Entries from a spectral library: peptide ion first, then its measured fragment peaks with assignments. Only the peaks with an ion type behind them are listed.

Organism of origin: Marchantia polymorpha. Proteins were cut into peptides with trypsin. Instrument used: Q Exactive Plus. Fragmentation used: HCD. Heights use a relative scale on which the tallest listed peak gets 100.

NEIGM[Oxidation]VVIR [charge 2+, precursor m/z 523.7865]
102.055	17	E immonium
175.118	23	y1
216.097	71	a2
226.082	36	b2-H2O
244.092	98	b2
288.203	13	y2
339.165	4	b3-H2O
340.148	4	b3-NH3
357.176	23	b3
387.269	17	y3
402.242	5	y7++
486.338	19	y4
569.377	7	y5-CH4SO
626.396	79	y6-CH4SO
633.372	12	y5
690.394	100	y6
739.480	65	y7-CH4SO
803.478	65	y7
P(correct): 0.99

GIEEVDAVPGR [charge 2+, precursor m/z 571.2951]
102.055	11	E immonium
143.118	88	a2
171.112	56	b2
175.118	13	y1
215.101	4	int(VD)
231.097	7	int(EE-CO)
241.081	10	int(EE-H2O)
259.092	29	int(EE)
286.138	6	int(VDA)
300.155	21	b3
312.165	17	y3-NH3
329.192	97	y3
340.149	6	int(EEV-H2O)
358.158	5	int(EEV)
415.183	4	int(EVDA)
428.260	24	y4
429.197	15	b4
499.297	56	y5
562.289	4	prec-H2O++
614.324	100	y6
713.392	49	y7
824.419	4	y8-H2O
842.434	36	y8
971.477	29	y9
P(correct): 0.99

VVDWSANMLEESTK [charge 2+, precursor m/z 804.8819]
129.102	8	y1-H2O
147.112	8	y1
159.091	40	W immonium
171.149	100	a2
199.144	46	b2
248.160	6	y2
274.117	28	int(WS)
302.113	17	int(DW)
314.170	51	b3
335.191	17	y3
371.132	5	int(DWS-H2O)
389.143	6	int(DWS)
464.233	18	y4
593.276	22	y5
639.785	6	y11-NH3++
706.360	21	y6
837.399	17	y7
951.442	29	y8
1022.479	44	y9
1091.506	6	y10-H2O
1109.510	84	y10
1295.588	28	y11
1393.594	4	y12-NH3
1410.616	68	y12
P(correct): 0.99

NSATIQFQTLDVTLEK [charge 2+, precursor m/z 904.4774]
120.080	12	F immonium
202.081	63	b2
273.118	40	b3
356.155	100	b4-H2O
374.166	46	b4
469.235	41	b5-H2O
490.285	37	y4
704.381	21	y6
817.463	25	y7
918.502	32	y8
1029.549	15	y9-NH3
1046.553	32	y9
1193.633	92	y10
1304.655	35	y11-NH3
1321.680	61	y11
1434.795	30	y12
1535.801	19	y13
P(correct): 0.99

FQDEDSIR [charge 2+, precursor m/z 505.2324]
101.071	6	Q immonium
120.081	100	F immonium
158.092	2	y1-NH3
175.119	14	y1
259.107	10	b2-NH3
276.133	15	b2
288.202	2	y2
375.235	14	y3
422.692	11	y7-H2O++
490.261	9	y4
496.716	3	prec-NH3++
601.296	4	y5-H2O
619.303	12	y5
716.320	2	y6-H2O
717.310	2	y6-NH3
734.330	73	y6
845.362	26	y7-NH3
862.389	10	y7
P(correct): 0.99